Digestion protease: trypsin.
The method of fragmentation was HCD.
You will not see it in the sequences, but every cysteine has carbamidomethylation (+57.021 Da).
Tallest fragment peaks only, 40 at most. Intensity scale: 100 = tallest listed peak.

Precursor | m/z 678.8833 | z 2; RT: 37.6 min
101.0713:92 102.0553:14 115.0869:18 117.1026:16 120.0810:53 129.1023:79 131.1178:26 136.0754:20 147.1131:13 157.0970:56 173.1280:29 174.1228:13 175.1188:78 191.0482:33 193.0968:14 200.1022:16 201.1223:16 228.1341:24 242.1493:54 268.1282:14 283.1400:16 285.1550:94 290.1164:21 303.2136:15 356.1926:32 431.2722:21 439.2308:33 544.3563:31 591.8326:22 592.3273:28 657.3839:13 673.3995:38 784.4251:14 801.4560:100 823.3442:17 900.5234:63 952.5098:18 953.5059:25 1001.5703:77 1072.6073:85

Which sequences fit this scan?
  [Carbamyl]-LQATVQELQKR, 99%

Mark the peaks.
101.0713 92 imm Q
102.0553 14 imm E
115.0869 18 ?
117.1026 16 ?
120.0810 53 ?
129.1023 79 a1
131.1178 26 ?
136.0754 20 ?
147.1131 13 ?
157.0970 56 b1
173.1280 29 TV-28 internal
174.1228 13 ?
175.1188 78 y1
191.0482 33 ?
193.0968 14 ?
200.1022 16 QA internal
201.1223 16 TV internal
228.1341 24 VQ internal
242.1493 54 LQ internal
268.1282 14 b2-17
283.1400 16 ?
285.1550 94 b2
290.1164 21 ?
303.2136 15 y2
356.1926 32 b3
431.2722 21 y3
439.2308 33 b4-18
544.3563 31 y4
591.8326 22 b10^2+
592.3273 28 y10-17^2+
657.3839 13 ?
673.3995 38 y5
784.4251 14 y6-17
801.4560 100 y6
823.3442 17 ?
900.5234 63 y7
952.5098 18 ?
953.5059 25 ?
1001.5703 77 y8
1072.6073 85 y9

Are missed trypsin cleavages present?
1 (after K10).

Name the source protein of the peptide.
Coronin-1A (CORO1A, P31146), residues 440 to 450.